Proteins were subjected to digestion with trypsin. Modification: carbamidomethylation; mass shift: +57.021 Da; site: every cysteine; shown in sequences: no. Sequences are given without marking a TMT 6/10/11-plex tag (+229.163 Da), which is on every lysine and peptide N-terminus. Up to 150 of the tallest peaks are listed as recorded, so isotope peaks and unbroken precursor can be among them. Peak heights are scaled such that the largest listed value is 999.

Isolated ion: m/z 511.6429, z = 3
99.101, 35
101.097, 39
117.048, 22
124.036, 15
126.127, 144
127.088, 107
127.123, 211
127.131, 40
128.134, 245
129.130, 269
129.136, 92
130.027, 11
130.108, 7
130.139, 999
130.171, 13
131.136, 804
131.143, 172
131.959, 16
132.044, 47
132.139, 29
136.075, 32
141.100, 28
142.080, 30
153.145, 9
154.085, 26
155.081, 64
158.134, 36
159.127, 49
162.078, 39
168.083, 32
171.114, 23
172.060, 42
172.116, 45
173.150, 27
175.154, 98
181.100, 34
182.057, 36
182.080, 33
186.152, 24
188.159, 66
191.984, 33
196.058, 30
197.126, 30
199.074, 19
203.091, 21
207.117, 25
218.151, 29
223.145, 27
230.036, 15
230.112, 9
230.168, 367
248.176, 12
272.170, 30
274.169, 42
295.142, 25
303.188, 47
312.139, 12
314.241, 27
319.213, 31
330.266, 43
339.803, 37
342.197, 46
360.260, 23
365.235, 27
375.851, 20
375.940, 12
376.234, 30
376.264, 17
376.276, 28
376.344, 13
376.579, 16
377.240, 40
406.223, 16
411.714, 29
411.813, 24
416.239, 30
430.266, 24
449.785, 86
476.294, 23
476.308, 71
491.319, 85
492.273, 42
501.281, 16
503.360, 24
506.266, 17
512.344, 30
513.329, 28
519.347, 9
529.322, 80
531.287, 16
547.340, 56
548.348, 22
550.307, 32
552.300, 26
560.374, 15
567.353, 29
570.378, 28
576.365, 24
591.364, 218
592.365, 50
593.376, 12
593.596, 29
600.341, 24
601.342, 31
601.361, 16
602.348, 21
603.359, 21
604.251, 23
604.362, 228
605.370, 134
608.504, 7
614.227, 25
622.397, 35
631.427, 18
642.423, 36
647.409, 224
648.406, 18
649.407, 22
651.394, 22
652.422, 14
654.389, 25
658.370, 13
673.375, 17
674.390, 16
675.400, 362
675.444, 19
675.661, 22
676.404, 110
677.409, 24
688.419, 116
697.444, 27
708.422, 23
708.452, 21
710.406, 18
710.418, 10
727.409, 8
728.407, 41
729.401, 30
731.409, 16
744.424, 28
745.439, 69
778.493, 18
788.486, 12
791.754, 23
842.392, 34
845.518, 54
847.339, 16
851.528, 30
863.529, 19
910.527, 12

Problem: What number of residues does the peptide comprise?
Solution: It contains 11 residues.

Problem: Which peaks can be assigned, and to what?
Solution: reporter ion = 126.127, reporter ion = 127.123, reporter ion = 127.131, reporter ion = 128.134, reporter ion = 129.130, reporter ion = 129.136, reporter ion = 130.139, reporter ion = 131.136, reporter ion = 131.143, intact tag = 230.168, y1 = 376.276, b1 = 377.240, b2 = 476.308, a3 = 519.347, y9++ = 529.322, b3 = 547.340, b3 isotope = 548.348, y3 = 591.364, y3 isotope = 592.365, b4 = 604.362, b4 isotope = 605.370, a5 = 647.409, b5 = 675.400, b5 isotope = 676.404, b5 2nd isotope = 677.409, y4 = 688.419, y5-NH3 = 728.407, y5 = 745.439, b6 = 788.486, b7 = 845.518

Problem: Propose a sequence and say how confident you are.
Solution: FVAGAIGPTNK [high, 99%]

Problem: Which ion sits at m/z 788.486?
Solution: At m/z 788.486: b6, corresponding to the first 6 residues (FVAGAI), charge 1+.

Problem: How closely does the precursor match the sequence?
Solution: The calculated m/z equals 511.6449; accordingly, the error equals -3.9 ppm.

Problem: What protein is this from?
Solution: methionine synthase (HaLaN_14731, A0A699ZGR5, Haematococcus lacustris), residues 484 to 494.